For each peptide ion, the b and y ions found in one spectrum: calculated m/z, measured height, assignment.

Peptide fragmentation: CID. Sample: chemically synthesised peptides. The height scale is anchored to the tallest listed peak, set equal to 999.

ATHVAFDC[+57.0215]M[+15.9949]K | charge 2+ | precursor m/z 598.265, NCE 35
[294.15:10] [y(2)]
[310.15:290] [b(3)]
[409.22:370] [b(4)]
[451.69:10] [b(8)++]
[454.18:170] [y(3)]
[480.26:420] [b(5)]
[512.22:999] [y(8)++]
[562.75:110] [y(9)++]
[569.21:150] [y(4)]
[627.32:110] [b(6)]
[716.27:350] [y(5)]
[742.35:170] [b(7)]
[787.31:979] [y(6)]
[886.38:410] [y(7)]
[902.38:20] [b(8)]
[1023.44:40] [y(8)]
[1049.42:50] [b(9)]

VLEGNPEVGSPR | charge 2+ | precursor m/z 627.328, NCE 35
[213.16:80] [b(2)]
[272.17:90] [y(2)]
[342.20:50] [b(3)]
[359.20:70] [y(3)]
[371.20:50] [y(7)++]
[399.22:30] [b(4)]
[416.23:390] [y(4)]
[428.22:10] [y(8)++]
[513.27:250] [b(5)]
[515.29:110] [y(5)]
[521.25:260] [y(10)++]
[577.79:120] [y(11)++]
[610.32:30] [b(6)]
[644.34:40] [y(6)]
[739.36:30] [b(7)]
[741.39:999] [y(7)]
[838.43:140] [b(8)]
[855.43:110] [y(8)]
[895.45:50] [b(9)]
[912.45:280] [y(9)]
[982.48:60] [b(10)]
[1041.50:310] [y(10)]

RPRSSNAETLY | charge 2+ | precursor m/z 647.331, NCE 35
[254.16:340] [b(2)]
[295.17:80] [y(2)]
[349.69:60] [b(6)++]
[385.21:100] [b(7)++]
[410.26:60] [b(3)]
[449.73:899] [b(8)++]
[497.29:40] [b(4)]
[500.25:539] [b(9)++]
[520.75:160] [y(9)++]
[525.26:80] [y(4)]
[556.79:999] [b(10)++]
[698.37:40] [b(6)]
[769.41:40] [b(7)]
[898.45:40] [b(8)]
[1040.50:420] [y(9)]
[1112.58:20] [b(10)]
[1137.55:160] [y(10)]

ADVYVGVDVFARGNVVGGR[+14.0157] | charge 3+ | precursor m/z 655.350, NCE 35
[286.14:130] [b(3)]
[303.18:40] [y(3)]
[402.25:200] [y(4)]
[414.74:90] [y(8)++]
[449.20:120] [b(4)]
[450.26:100] [y(9)++]
[501.31:40] [y(5)]
[523.80:110] [y(10)++]
[548.27:360] [b(5)]
[573.33:80] [y(11)++]
[605.29:70] [b(6)]
[615.36:30] [y(6)]
[630.84:280] [y(12)++]
[646.84:60] [b(12)++]
[672.38:70] [y(7)]
[675.35:10] [b(13)++]
[680.38:150] [y(13)++]
[704.36:80] [b(7)]
[708.89:999] [y(14)++]
[732.37:50] [b(14)++]
[758.42:839] [y(15)++]
[781.90:280] [b(15)++]
[819.39:20] [b(8)]
[828.48:10] [y(8)]
[831.44:120] [b(16)++]
[839.95:839] [y(16)++]
[859.95:20] [b(17)++]
[889.49:190] [y(17)++]
[918.46:70] [b(9)]
[947.00:10] [y(18)++]
[1065.53:20] [b(10)]
[1136.56:20] [b(11)]

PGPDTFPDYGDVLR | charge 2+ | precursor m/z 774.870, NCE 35
[288.20:20] [y(2)]
[367.16:240] [b(4)]
[387.27:110] [y(3)]
[468.21:90] [b(5)]
[502.30:20] [y(4)]
[541.27:20] [y(9)++]
[559.32:70] [y(5)]
[591.79:20] [y(10)++]
[615.28:140] [b(6)]
[697.83:290] [y(12)++]
[712.33:30] [b(7)]
[722.38:380] [y(6)]
[726.34:100] [y(13)++]
[827.36:160] [b(8)]
[837.41:50] [y(7)]
[934.46:999] [y(8)]
[990.42:30] [b(9)]
[1047.44:20] [b(10)]
[1081.53:260] [y(9)]
[1162.47:80] [b(11)]
[1182.58:250] [y(10)]
[1261.54:10] [b(12)]
[1297.61:20] [y(11)]
[1374.62:20] [b(13)]
[1394.66:10] [y(12)]
[1451.68:20] [y(13)]